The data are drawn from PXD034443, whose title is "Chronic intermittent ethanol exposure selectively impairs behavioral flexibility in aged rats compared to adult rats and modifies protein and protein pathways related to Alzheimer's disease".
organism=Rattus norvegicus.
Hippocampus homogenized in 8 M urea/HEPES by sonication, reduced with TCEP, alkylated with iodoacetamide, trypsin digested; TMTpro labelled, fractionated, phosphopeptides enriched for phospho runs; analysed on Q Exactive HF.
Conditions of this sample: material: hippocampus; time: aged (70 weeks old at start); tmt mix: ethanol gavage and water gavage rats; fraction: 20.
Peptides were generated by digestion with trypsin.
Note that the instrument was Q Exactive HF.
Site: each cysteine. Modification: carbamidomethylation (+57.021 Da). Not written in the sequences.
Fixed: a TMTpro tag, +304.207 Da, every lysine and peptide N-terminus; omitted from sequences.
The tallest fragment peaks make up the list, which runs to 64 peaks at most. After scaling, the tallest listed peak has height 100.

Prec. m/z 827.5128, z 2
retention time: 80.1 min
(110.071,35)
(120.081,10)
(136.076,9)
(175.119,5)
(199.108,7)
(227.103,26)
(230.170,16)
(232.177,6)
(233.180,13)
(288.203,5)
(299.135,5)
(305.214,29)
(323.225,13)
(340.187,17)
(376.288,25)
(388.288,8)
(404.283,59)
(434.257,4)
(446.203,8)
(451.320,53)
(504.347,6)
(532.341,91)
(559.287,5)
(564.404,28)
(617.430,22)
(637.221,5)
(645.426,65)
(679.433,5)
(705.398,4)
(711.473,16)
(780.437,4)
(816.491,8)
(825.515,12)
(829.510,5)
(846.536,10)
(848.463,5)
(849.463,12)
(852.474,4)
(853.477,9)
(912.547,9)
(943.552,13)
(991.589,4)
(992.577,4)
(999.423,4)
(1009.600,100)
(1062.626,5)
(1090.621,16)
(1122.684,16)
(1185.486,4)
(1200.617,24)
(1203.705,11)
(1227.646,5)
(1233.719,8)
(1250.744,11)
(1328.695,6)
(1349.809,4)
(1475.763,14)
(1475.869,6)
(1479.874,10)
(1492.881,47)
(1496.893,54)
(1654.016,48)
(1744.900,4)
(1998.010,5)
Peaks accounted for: [(451.320, "y1"), (564.404, "y2"), (711.473, "y3"), (825.515, "y4"), (912.547, "y5"), (1009.600, "y6"), (1122.684, "y7"), (1250.744, "y8"), (404.283, "b1"), (532.341, "b2"), (645.426, "b3"), (829.510, "b5"), (943.552, "b6"), (1090.621, "b7"), (1203.705, "b8"), (991.589, "y6-H2O"), (992.577, "y6-NH3"), (1233.719, "y8-NH3"), (376.288, "a1"), (504.347, "a2"), (617.430, "a3"), (1062.626, "a7"), (1654.016, "prec"), (299.135, "internal-PSN"), (446.203, "internal-PSNF"), (559.287, "internal-PSNFL"), (120.081, "F immonium"), (305.214, "tag ion")]
Likeliest peptide: VQLPSNFLK, near certain
Calculated mass: 1653.0111 Da
Error: -0.0 ppm
Backbone bonds with an ion: 8 of 8
From protein: NACHT and WD repeat domain containing 2 (Nwd2, A0A0G2JZT1)
Location: 1529-1537
Taxon: Rattus norvegicus
Precursor neutral mass: 1653.011 Da
Order not shown by the fragments: none